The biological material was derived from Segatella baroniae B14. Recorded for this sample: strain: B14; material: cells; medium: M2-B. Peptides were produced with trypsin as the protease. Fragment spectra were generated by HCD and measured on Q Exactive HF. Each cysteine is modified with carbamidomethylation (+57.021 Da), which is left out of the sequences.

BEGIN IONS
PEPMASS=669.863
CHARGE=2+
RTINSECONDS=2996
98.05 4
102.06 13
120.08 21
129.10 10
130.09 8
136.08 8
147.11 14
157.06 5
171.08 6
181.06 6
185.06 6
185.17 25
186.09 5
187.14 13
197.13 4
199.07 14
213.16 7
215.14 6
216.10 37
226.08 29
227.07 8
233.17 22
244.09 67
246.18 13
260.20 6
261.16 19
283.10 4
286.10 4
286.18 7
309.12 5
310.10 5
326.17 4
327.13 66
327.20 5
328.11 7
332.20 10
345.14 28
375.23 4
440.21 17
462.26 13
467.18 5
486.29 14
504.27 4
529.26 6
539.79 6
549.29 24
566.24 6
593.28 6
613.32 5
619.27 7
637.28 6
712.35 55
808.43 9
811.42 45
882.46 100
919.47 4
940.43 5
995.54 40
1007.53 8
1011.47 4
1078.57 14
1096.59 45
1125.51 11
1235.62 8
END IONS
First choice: IFAAQANHPELK, probability 99%
Modified residues: none
Elemental formula: C61H95N17O17
Monoisotopic mass: 1337.7092 Da
Bond coverage: 7 of 11
Protein match: Cytidine deaminase (cdd, D8DY45)
Location: 78-89
Taxon: Segatella baroniae
Measured neutral mass: 1337.711 Da
Cleavage: one end was not made by the enzyme
Order not shown by the fragments: A4-Q5, A6-H8, P9-E10
Explained peaks: immonium E (102.06), immonium F (120.08), y1-H2O (129.10), y1-NH3 (130.09), y1 (147.11), a2 (233.17), y2 (260.20), b2 (261.16), b3 (332.20), y4 (486.29), y9^2 (504.27), y10^2 (539.79), y11^2 (613.32), y7 (808.43), y8-NH3 (919.47), y9 (1007.53), y10 (1078.57)